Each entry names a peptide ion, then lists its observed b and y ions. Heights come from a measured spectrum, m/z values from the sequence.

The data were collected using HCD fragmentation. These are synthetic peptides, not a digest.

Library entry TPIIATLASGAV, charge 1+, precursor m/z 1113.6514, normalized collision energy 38
118.086 ... 10 <y1>,
189.123 ... 18 <y2>,
199.108 ... 302 <b2>,
246.145 ... 6 <y3>,
312.192 ... 999 <b3>,
333.177 ... 14 <y4>,
425.276 ... 402 <b4>,
496.313 ... 289 <b5>,
597.361 ... 89 <b6>,
710.445 ... 14 <b7>

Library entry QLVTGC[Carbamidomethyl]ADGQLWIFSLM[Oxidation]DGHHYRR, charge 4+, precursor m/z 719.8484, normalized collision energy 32
175.119 ... 200 <y1>,
242.150 ... 199 <b2>,
341.218 ... 169 <b3>,
413.215 ... 477 <y6(2+)>,
442.266 ... 44 <b4>,
470.728 ... 31 <y7(2+)>,
499.287 ... 51 <b5>,
600.788 ... 75 <y9(2+)>,
631.342 ... 48 <y4>,
644.304 ... 280 <y10(2+)>,
659.318 ... 126 <b6>,
717.838 ... 999 <y11(2+)>,
730.355 ... 68 <b7>,
774.380 ... 786 <y12(2+)>,
825.423 ... 263 <y6>,
845.382 ... 105 <b8>,
867.420 ... 911 <y13(2+)>,
902.404 ... 78 <b9>,
923.962 ... 258 <y14(2+)>,
1016.502 ... 96 <y16(2+)>,
1030.462 ... 160 <b10>,
1074.016 ... 59 <y17(2+)>,
1109.534 ... 81 <y18(2+)>,
1143.546 ... 113 <b11>

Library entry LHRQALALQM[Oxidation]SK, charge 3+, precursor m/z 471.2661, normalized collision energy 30
147.113 ... 99 <y1>,
204.129 ... 14 <b3(2+)>,
234.145 ... 96 <y2>,
251.150 ... 212 <b2>,
268.159 ... 160 <b4(2+)>,
303.677 ... 999 <b5(2+)>,
311.665 ... 72 <y5(2+)>,
360.219 ... 551 <b6(2+)>,
381.180 ... 153 <y3>,
395.738 ... 448 <b7(2+)>,
407.251 ... 42 <b3>,
452.280 ... 121 <b8(2+)>,
509.239 ... 245 <y4>,
516.309 ... 117 <b9(2+)>,
535.310 ... 59 <b4>,
581.324 ... 369 <y10(2+)>,
606.347 ... 479 <b5>,
622.323 ... 442 <y5>,
649.854 ... 516 <y11(2+)>,
693.360 ... 628 <y6>,
719.431 ... 161 <b6>,
790.468 ... 295 <b7>,
806.444 ... 90 <y7>,
903.552 ... 59 <b8>

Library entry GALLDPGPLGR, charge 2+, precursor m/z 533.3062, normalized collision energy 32
129.066 ... 11 <b2>,
175.119 ... 11 <y1>,
232.140 ... 11 <y2>,
242.150 ... 257 <b3>,
250.153 ... 2 <y5(2+)>,
298.679 ... 75 <y6(2+)>,
345.224 ... 2 <y3>,
355.234 ... 24 <b4>,
356.193 ... 13 <y7(2+)>,
442.277 ... 33 <y4>,
469.277 ... 1 <y9(2+)>,
470.261 ... 17 <b5>,
499.299 ... 49 <y5>,
567.314 ... 1 <b6>,
596.352 ... 999 <y6>,
711.378 ... 140 <y7>,
824.462 ... 59 <y8>,
834.472 ... 2 <b9>,
937.547 ... 7 <y9>

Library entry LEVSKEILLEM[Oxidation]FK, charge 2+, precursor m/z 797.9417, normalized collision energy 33
147.113 ... 578 <y1>,
243.134 ... 999 <b2>,
294.181 ... 199 <y2>,
570.259 ... 157 <y4>,
627.344 ... 125 <y10(2+)>,
683.343 ... 392 <y5>,
686.372 ... 212 <b6>,
796.427 ... 392 <y6>,
912.540 ... 196 <b8>,
1038.554 ... 202 <y8>,
1253.681 ... 171 <y10>